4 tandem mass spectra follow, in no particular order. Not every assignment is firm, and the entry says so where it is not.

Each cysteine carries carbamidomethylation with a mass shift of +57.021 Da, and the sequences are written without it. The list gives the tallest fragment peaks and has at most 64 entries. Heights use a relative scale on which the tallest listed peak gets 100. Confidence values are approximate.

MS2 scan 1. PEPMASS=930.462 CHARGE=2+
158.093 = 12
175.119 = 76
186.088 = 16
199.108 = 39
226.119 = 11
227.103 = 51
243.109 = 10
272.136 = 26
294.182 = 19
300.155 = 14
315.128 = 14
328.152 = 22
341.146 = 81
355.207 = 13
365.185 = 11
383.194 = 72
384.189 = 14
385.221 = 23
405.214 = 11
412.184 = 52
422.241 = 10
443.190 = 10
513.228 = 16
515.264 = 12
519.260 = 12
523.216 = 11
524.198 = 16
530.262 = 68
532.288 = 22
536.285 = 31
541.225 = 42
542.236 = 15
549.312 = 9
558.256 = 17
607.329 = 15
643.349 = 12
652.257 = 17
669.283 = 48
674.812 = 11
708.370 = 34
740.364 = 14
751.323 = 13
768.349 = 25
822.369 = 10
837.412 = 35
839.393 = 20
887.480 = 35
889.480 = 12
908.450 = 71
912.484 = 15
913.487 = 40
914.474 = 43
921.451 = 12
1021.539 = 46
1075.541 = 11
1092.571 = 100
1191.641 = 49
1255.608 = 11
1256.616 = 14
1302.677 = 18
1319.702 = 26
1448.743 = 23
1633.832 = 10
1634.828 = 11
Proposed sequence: PENAEQVALAETANQFK (confident, 99%)
Peak annotations:
* 1092.571 = y10
* 341.146 = b3
* 908.450 = y8
* 412.184 = b4
* 227.103 = b2
* 1191.641 = y11
* 669.283 = b6
* 1021.539 = y9
* 541.225 = b5
* 199.108 = a2
* 837.412 = y7
* 708.370 = y6
* 536.285 = y4
* 1319.702 = y12
* 768.349 = b7
* 1448.743 = y13
* 839.393 = b8
* 294.182 = y2
* 1302.677 = y12-NH3
* 652.257 = b6-NH3
* 186.088 = internal NA
* 524.198 = b5-NH3
* 384.189 = a4
* 740.364 = a7
* 751.323 = b7-NH3
* 158.093 = internal NA-CO
* 921.451 = prec-H2O++
* 519.260 = y4-NH3
* 1075.541 = y10-NH3
* 1634.828 = y15 isotope
* 523.216 = b5-H2O
* 405.214 = y3-NH3
* 443.190 = internal NAEQ
* 1633.832 = y15
* 422.241 = y3
* 822.369 = b8-NH3
* 243.109 = internal NQ

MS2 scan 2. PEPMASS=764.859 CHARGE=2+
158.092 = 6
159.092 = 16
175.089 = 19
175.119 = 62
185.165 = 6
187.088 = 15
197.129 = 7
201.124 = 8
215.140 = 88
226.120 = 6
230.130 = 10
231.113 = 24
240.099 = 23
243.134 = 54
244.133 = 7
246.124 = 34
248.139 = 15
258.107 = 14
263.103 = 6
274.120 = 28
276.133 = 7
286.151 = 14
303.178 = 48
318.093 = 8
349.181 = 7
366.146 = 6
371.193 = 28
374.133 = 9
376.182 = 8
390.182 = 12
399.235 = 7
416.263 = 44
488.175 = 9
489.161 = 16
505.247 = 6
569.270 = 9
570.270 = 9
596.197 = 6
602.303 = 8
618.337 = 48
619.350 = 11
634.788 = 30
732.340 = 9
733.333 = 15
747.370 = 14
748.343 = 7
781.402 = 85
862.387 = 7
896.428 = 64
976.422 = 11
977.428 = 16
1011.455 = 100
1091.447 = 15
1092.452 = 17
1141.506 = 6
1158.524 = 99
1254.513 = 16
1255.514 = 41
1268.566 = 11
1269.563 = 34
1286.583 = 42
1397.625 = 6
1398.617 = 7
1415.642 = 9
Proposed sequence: LEQFDDYW[+15.9949]IQR (probable, 90%)
Peak annotations:
* 1011.455 = y7
* 1158.524 = y8
* 215.140 = a2
* 781.402 = y5
* 896.428 = y6
* 175.119 = y1
* 243.134 = b2
* 618.337 = y4
* 303.178 = y2
* 416.263 = y3
* 1286.583 = y9
* 1269.563 = y9-NH3
* 634.788 = y9-H2O++
* 371.193 = b3
* 240.099 = internal EQ-H2O
* 159.092 = imm(W)
* 248.139 = internal QF-CO
* 258.107 = internal EQ
* 286.151 = y2-NH3
* 1268.566 = y9-H2O
* 276.133 = internal QF
* 1398.617 = y10-H2O isotope
* 399.235 = y3-NH3
* 158.092 = y1-NH3
* 1397.625 = y10-H2O
* 1141.506 = y8-NH3
* 596.197 = internal DDYW[+15.9949]
* 263.103 = internal FD
* 366.146 = internal YW[+15.9949]

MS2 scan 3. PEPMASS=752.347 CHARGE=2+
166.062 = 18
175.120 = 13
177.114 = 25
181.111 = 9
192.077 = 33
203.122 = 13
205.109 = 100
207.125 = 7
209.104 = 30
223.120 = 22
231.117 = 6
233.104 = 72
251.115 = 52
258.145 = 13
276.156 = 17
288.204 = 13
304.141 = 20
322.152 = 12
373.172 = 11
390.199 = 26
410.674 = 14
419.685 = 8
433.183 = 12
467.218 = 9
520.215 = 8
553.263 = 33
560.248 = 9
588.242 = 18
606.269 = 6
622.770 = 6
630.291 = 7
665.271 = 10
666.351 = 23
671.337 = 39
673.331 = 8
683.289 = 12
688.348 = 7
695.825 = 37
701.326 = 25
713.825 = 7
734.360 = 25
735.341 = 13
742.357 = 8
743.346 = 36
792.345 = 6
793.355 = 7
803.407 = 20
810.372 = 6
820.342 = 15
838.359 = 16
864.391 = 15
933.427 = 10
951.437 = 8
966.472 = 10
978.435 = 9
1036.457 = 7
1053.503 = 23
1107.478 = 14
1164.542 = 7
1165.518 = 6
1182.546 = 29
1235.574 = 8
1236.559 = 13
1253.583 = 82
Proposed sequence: [+42.0106]-AHAESYHLYNEK (likely, 80%)
Peak annotations:
* 1253.583 = y10
* 233.104 = b2-H2O
* 251.115 = b2
* 695.825 = y11++
* 743.346 = prec-H2O++
* 553.263 = y4
* 209.104 = internal HA
* 1182.546 = y9
* 390.199 = y3
* 666.351 = y5
* 1053.503 = y8
* 223.120 = a2
* 304.141 = b3-H2O
* 803.407 = y6
* 276.156 = y2
* 838.359 = b7
* 820.342 = b7-H2O
* 410.674 = b7-H2O++
* 1236.559 = y10-NH3
* 258.145 = y2-H2O
* 433.183 = b4-H2O
* 322.152 = b3
* 373.172 = y3-NH3
* 966.472 = y7
* 933.427 = b8-H2O
* 181.111 = internal HA-CO
* 467.218 = b8-H2O++
* 520.215 = b5-H2O
* 1235.574 = y10-H2O
* 951.437 = b8
* 1164.542 = y9-H2O
* 1165.518 = y9-NH3

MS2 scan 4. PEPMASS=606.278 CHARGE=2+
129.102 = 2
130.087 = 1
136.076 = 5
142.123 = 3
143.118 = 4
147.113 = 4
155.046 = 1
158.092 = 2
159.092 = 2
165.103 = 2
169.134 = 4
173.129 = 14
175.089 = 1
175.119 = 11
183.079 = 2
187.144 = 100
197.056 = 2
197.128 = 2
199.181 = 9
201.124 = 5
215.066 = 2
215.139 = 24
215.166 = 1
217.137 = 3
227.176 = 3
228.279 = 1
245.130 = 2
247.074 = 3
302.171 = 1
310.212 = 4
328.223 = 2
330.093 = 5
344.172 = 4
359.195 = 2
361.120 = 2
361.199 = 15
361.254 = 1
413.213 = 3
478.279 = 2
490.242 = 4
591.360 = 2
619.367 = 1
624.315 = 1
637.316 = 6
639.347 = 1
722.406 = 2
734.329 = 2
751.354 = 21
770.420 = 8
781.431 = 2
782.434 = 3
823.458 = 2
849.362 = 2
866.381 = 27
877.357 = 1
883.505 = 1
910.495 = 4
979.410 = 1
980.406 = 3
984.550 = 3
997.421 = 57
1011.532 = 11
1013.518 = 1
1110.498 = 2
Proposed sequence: TLMDNFEWR (confident, 99%)
Peak annotations:
* 187.144 = a2
* 997.421 = y7
* 866.381 = y6
* 215.139 = b2
* 751.354 = y5
* 361.199 = y2
* 175.119 = y1
* 637.316 = y4
* 344.172 = y2-NH3
* 490.242 = y3
* 217.137 = internal LM-CO
* 247.074 = internal MD
* 734.329 = y5-NH3
* 849.362 = y6-NH3
* 1110.498 = y8
* 159.092 = imm(W)
* 158.092 = y1-NH3
* 361.120 = internal MDN
* 245.130 = internal LM
* 197.128 = b2-H2O
* 979.410 = y7-H2O

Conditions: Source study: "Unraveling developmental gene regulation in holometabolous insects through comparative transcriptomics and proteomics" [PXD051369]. The sample was sourced from Bombyx mori. Recorded for this sample: material: whole animal; time: pupa, day 3 post-pupation; stage: pupa. Proteins were subjected to digestion with trypsin. Recorded with HCD fragmentation (instrument: Orbitrap Exploris 480).